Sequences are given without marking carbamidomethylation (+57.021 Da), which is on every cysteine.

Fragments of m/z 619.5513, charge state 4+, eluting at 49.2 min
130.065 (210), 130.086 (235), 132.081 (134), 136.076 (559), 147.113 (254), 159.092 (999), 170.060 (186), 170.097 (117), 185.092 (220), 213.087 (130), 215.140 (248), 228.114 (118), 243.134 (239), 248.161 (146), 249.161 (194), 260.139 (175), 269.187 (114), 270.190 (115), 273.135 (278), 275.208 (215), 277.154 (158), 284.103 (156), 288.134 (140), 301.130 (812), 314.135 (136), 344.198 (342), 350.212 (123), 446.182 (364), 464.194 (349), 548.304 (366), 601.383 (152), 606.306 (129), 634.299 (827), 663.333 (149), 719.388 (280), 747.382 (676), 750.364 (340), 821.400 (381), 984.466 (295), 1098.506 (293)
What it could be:
  HYYIGIIETTWNYASDSGEKK: 0.99
Calculated monoisotopic mass: 2474.1754 Da
Mass error: +0.3 ppm
Backbone bonds with an ion: 12 of 20
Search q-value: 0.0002
Source protein: Ceruloplasmin (CP, F6PQ46)
Protein positions: 22-42
Organism: Equus caballus
Order taken from the database: H1-Y2, I4-G5, I7-W11, S17-E19
Peak labels: 130.086 (y1-NH3) | 136.076 (imm. Y) | 147.113 (y1) | 159.092 (imm. W) | 215.140 (int. IE-CO) | 243.134 (int. IE) | 249.161 (int. YI-CO) | 260.139 (int. TW-CO) | 273.135 (a2) | 275.208 (y2) | 277.154 (int. YI) | 288.134 (int. TW) | 301.130 (b2) | 446.182 (b3-H2O) | 464.194 (b3) | 548.304 (y5) | 606.306 (a5) | 634.299 (b5) | 663.333 (y6) | 719.388 (a6) | 747.382 (b6) | 750.364 (y7) | 821.400 (y8) | 984.466 (y9) | 1098.506 (y10)

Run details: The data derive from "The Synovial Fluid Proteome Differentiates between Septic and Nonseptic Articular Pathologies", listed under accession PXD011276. Taxon: Equus caballus. The sample: material: synovial fluid; health: osteoarthritis; extract: ProteoMiner low-abundance protein enrichment, on-bead tryptic digest. The proteins underwent trypsin digestion. Acquisition instrument: Q Exactive.